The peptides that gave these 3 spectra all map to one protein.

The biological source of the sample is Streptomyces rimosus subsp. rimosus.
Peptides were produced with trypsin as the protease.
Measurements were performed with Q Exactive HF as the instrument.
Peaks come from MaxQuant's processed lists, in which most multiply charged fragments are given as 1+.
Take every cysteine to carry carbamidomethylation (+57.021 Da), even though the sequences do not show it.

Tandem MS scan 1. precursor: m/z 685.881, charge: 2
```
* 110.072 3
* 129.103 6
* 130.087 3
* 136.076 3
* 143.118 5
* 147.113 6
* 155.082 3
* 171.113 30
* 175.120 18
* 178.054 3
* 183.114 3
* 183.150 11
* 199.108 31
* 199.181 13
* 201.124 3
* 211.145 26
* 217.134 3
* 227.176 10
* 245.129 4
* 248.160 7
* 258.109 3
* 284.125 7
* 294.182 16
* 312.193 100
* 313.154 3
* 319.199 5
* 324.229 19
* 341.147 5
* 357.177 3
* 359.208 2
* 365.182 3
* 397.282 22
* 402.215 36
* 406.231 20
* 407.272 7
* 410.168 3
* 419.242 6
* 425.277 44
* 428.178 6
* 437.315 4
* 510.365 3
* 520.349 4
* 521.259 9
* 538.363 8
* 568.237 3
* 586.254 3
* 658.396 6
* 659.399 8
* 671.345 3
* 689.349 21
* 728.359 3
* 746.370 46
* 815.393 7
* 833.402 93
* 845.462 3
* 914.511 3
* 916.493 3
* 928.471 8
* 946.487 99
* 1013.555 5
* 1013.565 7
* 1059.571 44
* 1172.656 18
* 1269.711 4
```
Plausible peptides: {"TPLIISGPADSATK": "99%"}
Annotated peaks:
312.19 b3
946.49 y10
833.40 y9
746.37 y8
425.28 b4
1059.57 y11
199.11 b2
171.11 a2
211.15 internal-PL
397.28 a4
689.35 y7
406.23 y4
324.23 internal-PLI
1172.66 y12
294.18 b3-H2O
199.18 internal-LI-CO
183.15 internal-PL-CO
227.18 internal-LI
521.26 y5
538.36 b5
928.47 y10-H2O
815.39 y9-H2O
284.13 internal-PAD
248.16 y2
129.10 y1-H2O
147.11 y1
341.15 internal-GPAD
319.20 y3
437.32 internal-PLII
520.35 b5-H2O
1269.71 y13
201.12 internal-IS
728.36 y8-H2O
183.11 internal-IS-H2O
155.08 internal-GP
313.15 internal-SGPA
671.35 y7-H2O
510.37 a5
130.09 y1-NH3

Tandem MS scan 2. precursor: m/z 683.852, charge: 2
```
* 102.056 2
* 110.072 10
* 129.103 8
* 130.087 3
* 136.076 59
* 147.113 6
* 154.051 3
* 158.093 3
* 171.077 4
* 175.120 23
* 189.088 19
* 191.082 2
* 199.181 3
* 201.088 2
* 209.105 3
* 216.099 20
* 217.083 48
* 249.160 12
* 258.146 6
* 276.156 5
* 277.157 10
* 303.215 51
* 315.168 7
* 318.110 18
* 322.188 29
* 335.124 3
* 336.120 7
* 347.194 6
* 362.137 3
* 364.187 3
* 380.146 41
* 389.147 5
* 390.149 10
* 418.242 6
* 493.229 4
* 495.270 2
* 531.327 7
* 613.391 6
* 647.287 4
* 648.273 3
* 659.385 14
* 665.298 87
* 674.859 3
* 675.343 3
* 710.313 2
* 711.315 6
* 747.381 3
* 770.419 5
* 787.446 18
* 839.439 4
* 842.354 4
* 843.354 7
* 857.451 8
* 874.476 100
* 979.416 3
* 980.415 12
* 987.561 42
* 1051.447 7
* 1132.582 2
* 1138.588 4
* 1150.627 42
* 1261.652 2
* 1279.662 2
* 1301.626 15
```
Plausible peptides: {"SEYLSQQLDKR": "99%"}
Annotated peaks:
874.48 y7
136.08 imm. Y
303.22 y2
217.08 b2
1150.63 y9
987.56 y8
380.15 b3
175.12 y1
216.10 internal-SQ
189.09 a2
787.45 y6
659.39 y5
249.16 internal-YL-CO
277.16 internal-YL
857.45 y7-NH3
531.33 y4
418.24 y3
770.42 y6-NH3
493.23 b4
675.34 precursor-NH3²⁺
362.14 b3-H2O
158.09 y1-NH3
364.19 internal-YLS
1279.66 y10
1261.65 y10-H2O
102.06 imm. E

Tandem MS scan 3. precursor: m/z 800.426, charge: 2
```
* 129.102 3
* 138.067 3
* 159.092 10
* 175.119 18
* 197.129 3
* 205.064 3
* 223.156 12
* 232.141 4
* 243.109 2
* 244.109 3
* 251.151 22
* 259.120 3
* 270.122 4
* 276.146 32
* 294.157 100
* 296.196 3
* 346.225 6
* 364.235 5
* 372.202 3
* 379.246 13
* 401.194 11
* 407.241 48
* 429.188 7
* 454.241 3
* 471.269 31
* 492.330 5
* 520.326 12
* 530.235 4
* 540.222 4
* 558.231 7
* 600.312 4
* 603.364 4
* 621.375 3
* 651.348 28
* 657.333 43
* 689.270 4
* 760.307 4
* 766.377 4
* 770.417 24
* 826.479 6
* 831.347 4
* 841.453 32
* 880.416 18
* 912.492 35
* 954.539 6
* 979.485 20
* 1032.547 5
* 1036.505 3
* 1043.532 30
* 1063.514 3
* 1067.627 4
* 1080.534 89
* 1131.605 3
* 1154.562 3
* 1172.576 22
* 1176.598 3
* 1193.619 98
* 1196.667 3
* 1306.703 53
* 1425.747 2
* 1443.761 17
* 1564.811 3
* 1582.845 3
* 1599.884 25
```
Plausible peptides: {"GVHLITVNDYLAER": "99%"}
Annotated peaks:
294.16 b3
1193.62 y10
1080.53 y9
1306.70 y11
407.24 b4
276.15 b3-H2O
651.35 y5
251.15 internal-HL
979.49 y8
880.42 y7
175.12 y1
1443.76 y12
379.25 a4
520.33 b5
223.16 internal-HL-CO
364.24 internal-HLI
492.33 a5
603.36 b6-H2O
766.38 y6
621.38 b6
1063.51 y9-NH3
129.10 a2
1176.60 y10-NH3
1425.75 b13

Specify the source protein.
Protein translocase subunit SecA (secA, A0ABY3Z7G9).

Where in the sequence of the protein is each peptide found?
GVHLITVNDYLAER (123-136), TPLIISGPADSATK (219-232), SEYLSQQLDKR (454-464).

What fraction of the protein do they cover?
Sequence coverage is 4% (39 of 942 residues).